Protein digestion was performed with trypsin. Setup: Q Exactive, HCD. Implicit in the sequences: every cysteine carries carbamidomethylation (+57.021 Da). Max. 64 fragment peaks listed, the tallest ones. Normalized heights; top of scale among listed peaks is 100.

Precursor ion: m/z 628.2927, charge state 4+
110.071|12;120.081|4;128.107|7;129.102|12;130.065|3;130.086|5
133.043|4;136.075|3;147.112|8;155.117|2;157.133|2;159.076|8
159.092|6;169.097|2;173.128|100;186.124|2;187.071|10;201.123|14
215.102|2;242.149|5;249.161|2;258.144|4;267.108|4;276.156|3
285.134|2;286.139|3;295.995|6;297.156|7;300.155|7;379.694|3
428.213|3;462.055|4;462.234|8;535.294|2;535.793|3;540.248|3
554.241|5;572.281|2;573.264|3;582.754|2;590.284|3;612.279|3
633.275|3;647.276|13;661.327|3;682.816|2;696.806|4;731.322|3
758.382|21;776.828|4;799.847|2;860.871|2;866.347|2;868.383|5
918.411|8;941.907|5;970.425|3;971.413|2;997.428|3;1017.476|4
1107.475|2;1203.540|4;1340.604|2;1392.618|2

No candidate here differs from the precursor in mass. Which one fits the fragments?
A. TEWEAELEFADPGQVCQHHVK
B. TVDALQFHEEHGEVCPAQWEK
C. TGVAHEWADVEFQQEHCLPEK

B.

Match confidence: 99%
Fragment assignments: 110.071 = immonium H | 120.081 = immonium F | 129.102 = y1-H2O | 130.086 = y1-NH3 | 133.043 = immonium C(cam) | 147.112 = y1 | 159.076 = internal DA-CO | 159.092 = immonium W | 169.097 = internal PA | 173.128 = a2 | 187.071 = internal DA | 201.123 = b2 | 215.102 = internal VD | 242.149 = internal LQ | 258.144 = y2-H2O | 267.108 = internal HE | 276.156 = y2 | 285.134 = internal FH | 286.139 = internal VDA | 297.156 = internal PAQ | 300.155 = internal DAL | 379.694 = y6++ | 428.213 = internal DALQ | 462.234 = y3 | 572.281 = y4-H2O | 573.264 = y4-NH3 | 590.284 = y4 | 612.279 = internal PAQWE | 661.327 = y5 | 682.816 = b12++ | 758.382 = y6 | 799.847 = y13++ | 868.383 = y14++ | 918.411 = y7 | 941.907 = y15++ | 997.428 = y16-NH3++ | 1017.476 = y8 | 1203.540 = y10 | 1340.604 = y11